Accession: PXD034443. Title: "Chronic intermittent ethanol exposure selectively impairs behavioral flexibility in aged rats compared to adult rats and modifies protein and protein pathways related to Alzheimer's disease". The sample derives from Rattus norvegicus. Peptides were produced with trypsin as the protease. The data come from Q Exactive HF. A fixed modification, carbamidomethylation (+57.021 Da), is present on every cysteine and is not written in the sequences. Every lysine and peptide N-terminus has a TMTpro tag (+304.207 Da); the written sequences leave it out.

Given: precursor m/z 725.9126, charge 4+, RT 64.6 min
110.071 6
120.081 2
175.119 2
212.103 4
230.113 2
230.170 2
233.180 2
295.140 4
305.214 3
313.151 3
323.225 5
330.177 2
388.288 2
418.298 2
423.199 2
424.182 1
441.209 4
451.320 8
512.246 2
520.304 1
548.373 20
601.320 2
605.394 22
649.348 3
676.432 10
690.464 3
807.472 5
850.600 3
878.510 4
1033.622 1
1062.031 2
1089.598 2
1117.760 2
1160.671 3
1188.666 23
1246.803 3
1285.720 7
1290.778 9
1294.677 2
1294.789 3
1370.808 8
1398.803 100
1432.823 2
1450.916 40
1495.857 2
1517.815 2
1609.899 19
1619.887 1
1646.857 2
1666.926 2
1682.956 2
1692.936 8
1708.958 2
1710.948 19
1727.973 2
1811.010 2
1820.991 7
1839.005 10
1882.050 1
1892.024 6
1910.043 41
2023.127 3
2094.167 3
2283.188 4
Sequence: SQQRPSTVPLPNTQALAMAGPK
How sure: very strong
Modifications: only the fixed ones
Calculated mass: 2899.6199 Da
Precursor error: +0.5 ppm
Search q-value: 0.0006
Protein: Serine/threonine-protein kinase MRCK beta (Cdc42bpb, Q7TT49)
Protein positions: 1002-1023
Neutral mass: 2899.621 Da
Residues whose order the peaks leave open: S1-Q2, Q3-T7
Matched peaks:
451.320: y1 +K
548.373: y2 +P
605.394: y3 +G
676.432: y4 +A
807.472: y5 +M
878.510: y6 +A
520.304: b2 +SQ
1089.598: b7
1188.666: b8 +V
1285.720: b9 +P
1398.803: b10 +L
1495.857: b11 +P
1609.899: b12 +N
1710.948: b13 +T
1839.005: b14 +Q
1910.043: b15 +A
2023.127: b16 +L
2094.167: b17 +A
1692.936: b13-H2O
1820.991: b14-H2O
1892.024: b15-H2O
1160.671: a8
1370.808: a10
1682.956: a13
1811.010: a14
1882.050: a15
212.103: internal PN
230.113: internal TQ
295.140: internal PNT-H2O
313.151: internal PNT
441.209: internal PNTQ
512.246: internal PNTQA
305.214: intact tag